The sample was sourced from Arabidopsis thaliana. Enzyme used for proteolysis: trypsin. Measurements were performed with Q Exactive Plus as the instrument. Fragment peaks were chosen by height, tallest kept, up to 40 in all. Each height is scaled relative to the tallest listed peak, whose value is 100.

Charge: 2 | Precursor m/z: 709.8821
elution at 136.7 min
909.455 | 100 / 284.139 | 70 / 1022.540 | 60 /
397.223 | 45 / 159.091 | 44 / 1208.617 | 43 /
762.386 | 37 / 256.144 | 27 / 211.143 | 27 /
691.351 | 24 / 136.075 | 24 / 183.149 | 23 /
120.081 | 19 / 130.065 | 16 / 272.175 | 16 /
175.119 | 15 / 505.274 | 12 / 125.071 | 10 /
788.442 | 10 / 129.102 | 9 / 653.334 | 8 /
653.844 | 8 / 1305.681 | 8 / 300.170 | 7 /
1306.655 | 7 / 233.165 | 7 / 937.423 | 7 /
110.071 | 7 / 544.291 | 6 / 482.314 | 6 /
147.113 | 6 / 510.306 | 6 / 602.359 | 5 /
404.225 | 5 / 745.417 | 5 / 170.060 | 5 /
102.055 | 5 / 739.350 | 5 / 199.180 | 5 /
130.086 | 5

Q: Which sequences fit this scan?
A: IPWIFAWTQTR (very strong)

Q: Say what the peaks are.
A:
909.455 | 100 y7 / 284.139 | 70 internal-PW / 1022.540 | 60 y8 /
397.223 | 45 b3 / 159.091 | 44 Imm-W / 1208.617 | 43 y9 /
762.386 | 37 y6 / 256.144 | 27 internal-PW-28 / 211.143 | 27 b2 /
691.351 | 24 y5 / 136.075 | 24 unknown / 183.149 | 23 a2 /
120.081 | 19 Imm-F / 130.065 | 16 unknown / 272.175 | 16 internal-WI-28 /
175.119 | 15 y1 / 505.274 | 12 y4 / 125.071 | 10 unknown /
788.442 | 10 unknown / 129.102 | 9 unknown / 653.334 | 8 y10^2 /
653.844 | 8 unknown / 1305.681 | 8 y10 / 300.170 | 7 internal-WI /
1306.655 | 7 unknown / 233.165 | 7 unknown / 937.423 | 7 unknown /
110.071 | 7 unknown / 544.291 | 6 internal-PWIF / 482.314 | 6 a4 /
147.113 | 6 unknown / 510.306 | 6 b4 / 602.359 | 5 unknown /
404.225 | 5 y3 / 745.417 | 5 unknown / 170.060 | 5 unknown /
102.055 | 5 unknown / 739.350 | 5 unknown / 199.180 | 5 unknown /
130.086 | 5 unknown

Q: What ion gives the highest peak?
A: At m/z 909.455 the ion is y7, which denotes the last 7 residues (FAWTQTR), charge 1+.

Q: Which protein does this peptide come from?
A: Phosphoenolpyruvate carboxylase 2 (PPC2, Q5GM68), residues 768 to 778; it is shared, with other genes numbering 6.

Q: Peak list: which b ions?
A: b2, b3 and b4.